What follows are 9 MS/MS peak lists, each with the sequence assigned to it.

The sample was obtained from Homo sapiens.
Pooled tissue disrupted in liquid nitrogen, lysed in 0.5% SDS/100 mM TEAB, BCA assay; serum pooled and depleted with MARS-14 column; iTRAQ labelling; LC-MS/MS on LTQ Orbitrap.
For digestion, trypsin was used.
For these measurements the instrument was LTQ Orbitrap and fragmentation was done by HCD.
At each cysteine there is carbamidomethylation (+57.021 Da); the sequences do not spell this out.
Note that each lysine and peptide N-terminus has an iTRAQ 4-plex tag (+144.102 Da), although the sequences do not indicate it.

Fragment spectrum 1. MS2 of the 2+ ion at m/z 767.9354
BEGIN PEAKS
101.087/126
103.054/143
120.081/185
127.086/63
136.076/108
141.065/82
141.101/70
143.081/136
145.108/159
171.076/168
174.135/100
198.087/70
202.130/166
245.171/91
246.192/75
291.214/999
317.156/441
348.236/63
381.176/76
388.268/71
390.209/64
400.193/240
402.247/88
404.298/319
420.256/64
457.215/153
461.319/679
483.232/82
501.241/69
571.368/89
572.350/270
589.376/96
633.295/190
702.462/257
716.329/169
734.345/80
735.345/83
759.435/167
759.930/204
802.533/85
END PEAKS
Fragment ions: 145.108 cleaved tag, 174.135 a1, 202.130 b1, 291.214 y1, 317.156 b2, 390.209 a3, 400.193 b3-H2O, 404.298 y2, 461.319 y3, 501.241 b4-H2O, 571.368 y4-H2O, 572.350 y4-NH3, 589.376 y4, 633.295 b5, 702.462 y5, 716.329 b6-H2O, 734.345 b6
Suggested sequence: GDTTNTVLQGLK (0.99)

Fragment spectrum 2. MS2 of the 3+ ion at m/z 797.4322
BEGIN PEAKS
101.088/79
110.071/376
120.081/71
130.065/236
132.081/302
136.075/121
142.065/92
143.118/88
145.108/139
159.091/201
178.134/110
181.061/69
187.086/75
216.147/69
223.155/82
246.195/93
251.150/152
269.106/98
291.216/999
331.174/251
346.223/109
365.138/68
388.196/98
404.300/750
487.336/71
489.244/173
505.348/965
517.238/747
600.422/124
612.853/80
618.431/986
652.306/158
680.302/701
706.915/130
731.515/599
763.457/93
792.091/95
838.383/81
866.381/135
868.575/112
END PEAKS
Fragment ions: 110.071 immonium H, 136.075 immonium Y, 145.108 cleaved tag, 159.091 immonium W, 216.147 b1, 223.155 HL-CO internal, 251.150 HL internal, 269.106 MH internal, 291.216 y1, 331.174 b2, 388.196 b3, 404.300 y2, 487.336 y3-H2O, 489.244 a4, 505.348 y3, 517.238 b4, 600.422 y4-H2O, 612.853 y9-NH3(2+), 618.431 y4, 652.306 a5, 680.302 b5, 731.515 y5, 838.383 a6, 866.381 b6, 868.575 y6
Suggested sequence: ADGEYWLGLQNMHLLTLK (0.99)

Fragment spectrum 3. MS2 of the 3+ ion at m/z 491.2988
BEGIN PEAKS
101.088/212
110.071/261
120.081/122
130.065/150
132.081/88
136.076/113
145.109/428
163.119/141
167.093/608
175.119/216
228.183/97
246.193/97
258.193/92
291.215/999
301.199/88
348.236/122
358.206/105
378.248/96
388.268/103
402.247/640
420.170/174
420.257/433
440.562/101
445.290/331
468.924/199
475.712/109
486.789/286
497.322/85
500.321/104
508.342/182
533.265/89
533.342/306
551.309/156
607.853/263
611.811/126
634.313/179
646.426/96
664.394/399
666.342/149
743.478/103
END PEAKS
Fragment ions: 145.109 cleaved tag, 258.193 b1, 291.215 y1, 301.199 y4(2+), 348.236 y2, 445.290 y3, 486.789 y8(2+), 500.321 b3, 551.309 y9(2+), 607.853 y10(2+)
Suggested sequence: LLEVQGSRPGK (0.99)

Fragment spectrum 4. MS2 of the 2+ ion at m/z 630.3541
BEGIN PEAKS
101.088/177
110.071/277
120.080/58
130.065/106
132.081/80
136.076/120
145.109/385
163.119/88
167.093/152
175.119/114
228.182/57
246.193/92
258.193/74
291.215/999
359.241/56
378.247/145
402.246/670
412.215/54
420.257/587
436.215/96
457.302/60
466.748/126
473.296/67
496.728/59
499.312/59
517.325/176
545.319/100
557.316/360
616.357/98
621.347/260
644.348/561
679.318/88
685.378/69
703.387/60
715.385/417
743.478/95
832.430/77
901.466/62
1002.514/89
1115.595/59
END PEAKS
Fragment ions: 110.071 immonium H, 145.109 cleaved tag, 258.193 b1, 291.215 y1, 359.241 b2, 402.246 y2-H2O, 420.257 y2, 517.325 a3, 545.319 b3, 557.316 y3, 616.357 b4, 621.347 p-H2O(2+), 644.348 y4, 685.378 b5-H2O, 703.387 b5, 715.385 y5, 901.466 y6, 1002.514 y7
Suggested sequence: LTWASHEK (0.99)

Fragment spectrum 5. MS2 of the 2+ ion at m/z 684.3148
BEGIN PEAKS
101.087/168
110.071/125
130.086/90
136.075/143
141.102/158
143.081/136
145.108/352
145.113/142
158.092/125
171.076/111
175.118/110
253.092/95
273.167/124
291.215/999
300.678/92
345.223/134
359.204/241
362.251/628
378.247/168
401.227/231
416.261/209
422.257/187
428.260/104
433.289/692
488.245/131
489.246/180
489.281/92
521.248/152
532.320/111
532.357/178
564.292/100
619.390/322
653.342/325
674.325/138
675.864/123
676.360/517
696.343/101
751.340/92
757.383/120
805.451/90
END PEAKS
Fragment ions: 145.108 cleaved tag, 158.092 y1-NH3, 175.118 y1, 359.204 b2, 488.245 b3, 521.248 y4, 751.340 y6
Suggested sequence: VDEETENTMR (0.90)

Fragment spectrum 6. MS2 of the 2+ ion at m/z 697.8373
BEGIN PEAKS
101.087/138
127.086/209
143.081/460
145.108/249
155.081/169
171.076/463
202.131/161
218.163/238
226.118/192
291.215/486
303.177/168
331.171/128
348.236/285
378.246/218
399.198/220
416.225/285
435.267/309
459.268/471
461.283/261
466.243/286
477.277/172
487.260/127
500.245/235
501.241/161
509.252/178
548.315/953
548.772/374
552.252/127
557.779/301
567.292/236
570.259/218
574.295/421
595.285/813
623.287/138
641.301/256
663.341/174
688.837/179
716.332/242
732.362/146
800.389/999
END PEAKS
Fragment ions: 145.108 cleaved tag, 218.163 a1, 226.118 AGP internal, 399.198 y4-NH3, 416.225 y4, 466.243 b3, 487.260 y5, 567.292 a4, 574.295 y6, 595.285 b4, 688.837 p-H2O(2+), 800.389 y8
Suggested sequence: TYGEPESAGPSR (0.90)

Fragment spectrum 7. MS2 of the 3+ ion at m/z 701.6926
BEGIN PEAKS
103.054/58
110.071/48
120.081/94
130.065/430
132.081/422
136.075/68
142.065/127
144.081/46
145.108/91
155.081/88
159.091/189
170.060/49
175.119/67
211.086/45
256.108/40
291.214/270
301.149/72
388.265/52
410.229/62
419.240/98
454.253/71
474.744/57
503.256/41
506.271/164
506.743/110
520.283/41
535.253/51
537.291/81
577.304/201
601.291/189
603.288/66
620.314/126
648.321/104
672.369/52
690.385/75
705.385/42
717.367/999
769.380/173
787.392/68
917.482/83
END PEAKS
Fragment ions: 110.071 immonium H, 120.081 immonium F, 145.108 cleaved tag, 159.091 immonium W, 175.119 y1, 301.149 b4(2+), 419.240 y3, 454.253 b3, 506.271 y4, 506.743 b8-H2O(2+), 535.253 b9-H2O(2+), 537.291 y10(2+), 601.291 b4, 603.288 y5-NH3, 620.314 y5, 717.367 y6, 769.380 b6-H2O, 787.392 b6, 917.482 y8
Suggested sequence: HTAM(ox)VSWGGVSIPNSPFR (0.99)

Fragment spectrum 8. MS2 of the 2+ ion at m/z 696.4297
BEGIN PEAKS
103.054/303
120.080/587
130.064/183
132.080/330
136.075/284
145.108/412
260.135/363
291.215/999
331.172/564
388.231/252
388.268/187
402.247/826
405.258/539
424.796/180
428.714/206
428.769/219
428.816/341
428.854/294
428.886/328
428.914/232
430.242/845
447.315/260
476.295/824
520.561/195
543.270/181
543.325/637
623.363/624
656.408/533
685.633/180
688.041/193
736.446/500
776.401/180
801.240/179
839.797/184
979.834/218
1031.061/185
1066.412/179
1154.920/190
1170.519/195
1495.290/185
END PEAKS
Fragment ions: 120.080 immonium F, 145.108 cleaved tag, 260.135 b1, 291.215 y1, 331.172 b2, 388.231 y2-NH3, 402.247 a3, 405.258 y2, 430.242 b3, 476.295 y3, 543.325 b4, 623.363 y4, 656.408 b5, 736.446 y5
Suggested sequence: DAVLLLFANK (0.99)

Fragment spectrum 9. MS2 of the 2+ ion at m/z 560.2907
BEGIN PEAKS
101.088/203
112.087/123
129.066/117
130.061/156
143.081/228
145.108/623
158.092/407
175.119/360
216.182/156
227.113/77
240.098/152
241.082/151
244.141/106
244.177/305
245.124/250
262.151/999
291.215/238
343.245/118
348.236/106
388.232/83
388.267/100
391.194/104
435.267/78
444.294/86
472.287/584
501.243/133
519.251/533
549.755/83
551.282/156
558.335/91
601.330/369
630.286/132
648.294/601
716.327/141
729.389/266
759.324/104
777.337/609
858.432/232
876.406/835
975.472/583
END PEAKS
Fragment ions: 112.087 immonium R-NH3, 145.108 cleaved tag, 158.092 y1-NH3, 175.119 y1, 216.182 a1, 244.141 y2-H2O, 244.177 b1, 245.124 y2-NH3, 262.151 y2, 343.245 b2, 391.194 y3, 444.294 a3, 472.287 b3, 501.243 y4-H2O, 519.251 y4, 551.282 p-H2O(2+), 601.330 b4, 630.286 y5-H2O, 648.294 y5, 729.389 b5, 759.324 y6-H2O, 777.337 y6, 858.432 b6, 876.406 y7
Suggested sequence: VVEEQESR (0.99)